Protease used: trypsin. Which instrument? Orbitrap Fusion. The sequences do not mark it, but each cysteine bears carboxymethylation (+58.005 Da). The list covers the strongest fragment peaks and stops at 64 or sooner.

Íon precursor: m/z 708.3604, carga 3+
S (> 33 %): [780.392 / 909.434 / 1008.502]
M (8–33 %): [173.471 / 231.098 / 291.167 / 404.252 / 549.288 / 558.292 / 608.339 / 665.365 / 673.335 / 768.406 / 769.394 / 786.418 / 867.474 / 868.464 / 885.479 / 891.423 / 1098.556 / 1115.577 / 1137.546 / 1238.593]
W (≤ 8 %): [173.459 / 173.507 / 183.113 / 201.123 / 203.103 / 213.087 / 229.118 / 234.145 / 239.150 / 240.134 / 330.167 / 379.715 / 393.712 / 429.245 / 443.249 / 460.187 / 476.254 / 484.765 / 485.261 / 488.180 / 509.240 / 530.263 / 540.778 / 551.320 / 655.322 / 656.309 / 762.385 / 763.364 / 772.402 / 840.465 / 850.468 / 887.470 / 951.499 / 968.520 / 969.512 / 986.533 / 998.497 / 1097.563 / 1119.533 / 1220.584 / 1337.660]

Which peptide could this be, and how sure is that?
QKGPDFLVTEVEN[Deamidated]GGFLGSK
Reliability: very high

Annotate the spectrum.
y2 +SK at 234.145 | y3 +G at 291.167 | y4 +L at 404.252 | y5 +F at 551.320 | y6 +G at 608.339 | y7 +G at 665.365 | y8 +N[Deamidated] at 780.392 | y9 +E at 909.434 | y10 +V at 1008.502 | y11 +E at 1137.546 | y12 +T at 1238.593 | y13 +V at 1337.660 | b6 at 673.335 | b7 +L at 786.418 | b7++ at 393.712 | b8 +V at 885.479 | b8++ at 443.249 | b9 +T at 986.533 | b10 +E at 1115.577 | b10++ at 558.292 | y8-H2O at 762.385 | y8-NH3 at 763.364 | y9-H2O at 891.423 | y11-H2O at 1119.533 | y12-H2O at 1220.584 | b2-H2O at 239.150 | b2-NH3 at 240.134 | b5-NH3 at 509.240 | b6-H2O at 655.322 | b6-NH3 at 656.309 | b7-H2O at 768.406 | b7-NH3 at 769.394 | b8-H2O at 867.474 | b8-NH3 at 868.464 | b9-H2O at 968.520 | b9-NH3 at 969.512 | b9-H2O++ at 484.765 | b9-NH3++ at 485.261 | b10-H2O at 1097.563 | b10-NH3 at 1098.556 | b10-H2O++ at 549.288 | internal VT-H2O at 183.113 | internal VT at 201.123 | internal TE-CO at 203.103 | internal PD at 213.087 | internal EV at 229.118 | internal TE at 231.098 | internal VTE at 330.167

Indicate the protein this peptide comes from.
Multifunctional fusion protein (PKM, A0A8D0Y5R0), residues 793 to 812 (not unique: other genes encoding it, 1).

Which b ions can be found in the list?
b6, b7, b8, b9 and b10.